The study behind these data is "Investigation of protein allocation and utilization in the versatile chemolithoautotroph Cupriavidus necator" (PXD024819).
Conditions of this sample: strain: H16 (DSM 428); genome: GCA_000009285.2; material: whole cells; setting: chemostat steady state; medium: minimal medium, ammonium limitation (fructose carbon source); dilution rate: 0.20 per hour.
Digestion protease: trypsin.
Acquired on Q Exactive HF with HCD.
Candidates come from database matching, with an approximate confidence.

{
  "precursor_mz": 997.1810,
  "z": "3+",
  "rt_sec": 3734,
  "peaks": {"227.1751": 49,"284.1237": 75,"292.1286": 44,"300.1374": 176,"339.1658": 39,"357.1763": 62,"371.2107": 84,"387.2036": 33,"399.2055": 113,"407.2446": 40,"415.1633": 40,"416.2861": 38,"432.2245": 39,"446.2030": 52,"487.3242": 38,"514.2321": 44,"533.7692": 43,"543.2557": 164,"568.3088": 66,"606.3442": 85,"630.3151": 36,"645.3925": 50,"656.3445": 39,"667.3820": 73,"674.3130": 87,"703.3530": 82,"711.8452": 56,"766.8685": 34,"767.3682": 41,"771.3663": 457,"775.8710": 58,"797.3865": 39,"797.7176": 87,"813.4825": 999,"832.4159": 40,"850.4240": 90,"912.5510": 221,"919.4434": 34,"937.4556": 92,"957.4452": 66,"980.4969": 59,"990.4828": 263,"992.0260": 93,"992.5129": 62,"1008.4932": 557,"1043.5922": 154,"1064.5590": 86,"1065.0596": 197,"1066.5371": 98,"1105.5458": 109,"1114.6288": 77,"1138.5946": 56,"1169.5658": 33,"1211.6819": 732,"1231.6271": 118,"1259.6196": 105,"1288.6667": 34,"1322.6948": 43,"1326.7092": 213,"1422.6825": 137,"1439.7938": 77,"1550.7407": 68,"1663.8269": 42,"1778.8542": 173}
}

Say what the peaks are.
y4 = 416.2861, y5 +A = 487.3242, y7 +SA = 645.3925, y9 +PA = 813.4825, y9^2 = 407.2446, y10 +V = 912.5510, y11 +M = 1043.5922, y12 +A = 1114.6288, y13 +P = 1211.6819, y13^2 = 606.3442, y14 +D = 1326.7092, y15 +L = 1439.7938, b6 = 703.3530, b7 +F = 850.4240, b8 +S = 937.4556, b9 +A = 1008.4932, b10 +P = 1105.5458, b12 +PG = 1259.6196, b12^2 = 630.3151, b13 +Y = 1422.6825, b13^2 = 711.8452, b14 +Q = 1550.7407, b14^2 = 775.8710, b15 +L = 1663.8269, b15^2 = 832.4159, b16 +D = 1778.8542, b8-18 = 919.4434, b9-18 = 990.4828, b14-18^2 = 766.8685, b14-17^2 = 767.3682, a9 = 980.4969, a12 = 1231.6271, int. DPA = 284.1237, int. YQ = 292.1286, int. PAM = 300.1374, int. QLD = 357.1763, int. PAMV = 399.2055, int. DPAM = 415.1633, int. PGYQ = 446.2030, int. PPGYQ = 543.2557, int. PPGYQL = 656.3445, int. PGYQLD = 674.3130

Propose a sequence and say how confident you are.
LGFTFHFSAPPGYQLDPAMVPASAAGLVK
Confidence: firm

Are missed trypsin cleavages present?
Missed sites: 0.

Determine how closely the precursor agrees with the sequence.
Error +0.1 ppm vs. calculated m/z 997.1809.